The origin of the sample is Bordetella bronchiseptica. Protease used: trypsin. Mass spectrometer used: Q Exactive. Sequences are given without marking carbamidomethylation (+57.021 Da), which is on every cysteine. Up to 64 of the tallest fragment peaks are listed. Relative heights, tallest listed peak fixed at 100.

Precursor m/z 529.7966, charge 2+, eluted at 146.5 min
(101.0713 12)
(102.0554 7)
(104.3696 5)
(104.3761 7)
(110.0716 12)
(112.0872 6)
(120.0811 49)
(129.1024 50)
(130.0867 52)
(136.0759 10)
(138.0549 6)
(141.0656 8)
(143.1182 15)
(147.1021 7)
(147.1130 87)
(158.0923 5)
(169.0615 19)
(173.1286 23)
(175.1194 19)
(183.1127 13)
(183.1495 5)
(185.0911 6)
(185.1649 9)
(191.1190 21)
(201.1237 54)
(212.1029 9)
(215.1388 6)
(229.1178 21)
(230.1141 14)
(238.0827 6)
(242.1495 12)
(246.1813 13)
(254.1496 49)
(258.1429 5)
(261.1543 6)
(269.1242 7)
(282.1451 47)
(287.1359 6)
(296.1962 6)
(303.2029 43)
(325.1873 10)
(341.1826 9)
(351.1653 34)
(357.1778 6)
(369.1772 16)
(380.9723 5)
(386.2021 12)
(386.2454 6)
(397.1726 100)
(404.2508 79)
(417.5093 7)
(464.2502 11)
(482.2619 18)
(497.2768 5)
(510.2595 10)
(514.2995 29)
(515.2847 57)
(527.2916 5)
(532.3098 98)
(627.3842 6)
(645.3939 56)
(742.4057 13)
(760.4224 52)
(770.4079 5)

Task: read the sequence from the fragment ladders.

From precursor m/z 529.7966 and charge 2+, the neutral mass comes to 1057.579 Da.

The y-ion series, read from the C-terminus, with a start of 19.018 (water plus a proton):
y1 147.1130: +128.0952 = K
y2 246.1813: +99.0683 = V
y3 303.2029: +57.0216 = G
y4 404.2508: +101.0479 = T
y5 532.3098: +128.0590 = Q
y6 645.3939: +113.0841 = L/I
y7 760.4224: +115.0285 = D
Last y ion to whole peptide (MH+): 298.16 = a gap of unknown composition

Combined: <298.16>DLQTGVK. These steps give only the mass of each gap. L stands for leucine or isoleucine, which have the same mass.

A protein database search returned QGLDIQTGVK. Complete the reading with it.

Gap 298.16 -> QGL (298.164)
The peptide's calculated mass is 1057.577 Da.

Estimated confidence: 0.99
Ions assigned: 101.0713 (a1) | 129.1024 (y1-H2O) | 130.0867 (y1-NH3) | 147.1130 (y1) | 158.0923 (a2) | 169.0615 (b2-NH3) | 201.1237 (internal LD-CO) | 212.1029 (internal QT-H2O) | 229.1178 (internal LD) | 230.1141 (internal QT) | 242.1495 (internal IQ) | 246.1813 (y2) | 258.1429 (y5-NH3(2+)) | 269.1242 (internal QTG-H2O) | 282.1451 (b3-NH3) | 287.1359 (internal QTG) | 303.2029 (y3) | 357.1778 (internal DIQ) | 386.2021 (internal QTGV) | 397.1726 (b4-NH3) | 404.2508 (y4) | 510.2595 (b5-NH3) | 514.2995 (y5-H2O) | 515.2847 (y5-NH3) | 532.3098 (y5) | 627.3842 (y6-H2O) | 645.3939 (y6) | 742.4057 (y7-H2O) | 760.4224 (y7)